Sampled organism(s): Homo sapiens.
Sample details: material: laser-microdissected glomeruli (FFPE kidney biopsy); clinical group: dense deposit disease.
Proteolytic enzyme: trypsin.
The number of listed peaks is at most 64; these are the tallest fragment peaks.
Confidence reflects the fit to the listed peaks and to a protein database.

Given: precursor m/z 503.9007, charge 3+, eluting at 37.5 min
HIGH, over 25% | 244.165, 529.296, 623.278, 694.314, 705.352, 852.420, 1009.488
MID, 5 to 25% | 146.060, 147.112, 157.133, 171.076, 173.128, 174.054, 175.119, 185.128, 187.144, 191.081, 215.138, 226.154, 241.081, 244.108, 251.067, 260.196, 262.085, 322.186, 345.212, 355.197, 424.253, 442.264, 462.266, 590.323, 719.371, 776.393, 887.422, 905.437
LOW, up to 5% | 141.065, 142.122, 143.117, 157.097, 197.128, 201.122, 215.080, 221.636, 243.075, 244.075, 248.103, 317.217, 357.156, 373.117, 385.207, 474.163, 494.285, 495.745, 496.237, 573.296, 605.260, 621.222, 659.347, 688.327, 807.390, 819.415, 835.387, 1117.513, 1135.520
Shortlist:
#1 ITC(cam)TEEGW(kyn)SPTPK (probable)
Calculated mass: 1508.6817 Da; Share of listed intensity explained: 31%
Matched peaks:
244.165: y2
529.296: y5
776.393: y7
424.253: y4-H2O
442.264: y4
147.112: y1
215.138: b2
187.144: a2
905.437: y8
226.154: y2-H2O
345.212: y3
719.371: y6
887.422: y8-H2O
1135.520: y10
221.636: y4++
197.128: b2-H2O
605.260: b5
357.156: b3-H2O
1117.513: y10-H2O